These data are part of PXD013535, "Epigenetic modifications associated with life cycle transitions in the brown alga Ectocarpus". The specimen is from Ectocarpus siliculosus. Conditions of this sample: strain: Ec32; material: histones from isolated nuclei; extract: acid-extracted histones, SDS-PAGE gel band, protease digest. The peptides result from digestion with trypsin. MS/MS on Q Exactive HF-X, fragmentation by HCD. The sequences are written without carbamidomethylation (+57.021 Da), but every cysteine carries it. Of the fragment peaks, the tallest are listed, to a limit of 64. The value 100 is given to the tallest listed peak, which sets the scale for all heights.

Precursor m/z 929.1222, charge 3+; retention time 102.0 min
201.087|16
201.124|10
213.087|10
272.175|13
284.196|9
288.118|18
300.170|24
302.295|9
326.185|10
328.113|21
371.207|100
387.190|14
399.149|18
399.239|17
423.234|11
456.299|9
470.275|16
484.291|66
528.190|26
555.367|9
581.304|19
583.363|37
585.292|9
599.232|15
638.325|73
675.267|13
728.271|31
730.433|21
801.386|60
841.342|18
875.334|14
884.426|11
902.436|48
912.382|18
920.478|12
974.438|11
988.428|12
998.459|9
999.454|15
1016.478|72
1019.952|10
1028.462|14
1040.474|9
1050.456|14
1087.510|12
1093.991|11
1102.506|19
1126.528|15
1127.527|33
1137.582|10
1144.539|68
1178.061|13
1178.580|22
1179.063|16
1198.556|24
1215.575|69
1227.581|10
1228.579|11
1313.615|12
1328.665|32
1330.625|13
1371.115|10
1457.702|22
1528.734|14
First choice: ALWLVFPDDAEAELAQNTYGGTTFR (very strong)
PTMs: none
Chemical formula: C127H185N31O40
Monoisotopic mass: 2784.3395 Da
Backbone bonds with an ion: 14 of 24
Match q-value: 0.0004
Neutral mass: 2784.345 Da
Stretches of unproven order: A1-W3, P7-E11, A12-E13, G21-T22, T23-R25
Interpreted peaks: 371.207: b3, 638.325: y6, 1016.478: y9, 1215.575: y11, 1144.539: y10, 484.291: b4, 801.386: y7, 902.436: y8, 583.363: b5, 528.190: int PDDAE, 300.170: int LW, 1198.556: y11-NH3, 1457.702: b13, 730.433: b6, 328.113: int PDD, 581.304: y5, 399.149: int PDDA, 399.239: int WLV, 201.087: int AE, 999.454: y9-NH3, 599.232: int PDDAEA, 1126.528: y10-H2O, 1528.734: y14, 1028.462: y19++, 272.175: int LW-CO, 423.234: y3, 884.426: y8-H2O, 1019.952: y19-NH3++, 213.087: int PD, 555.367: a5, 998.459: y9-H2O, 456.299: a4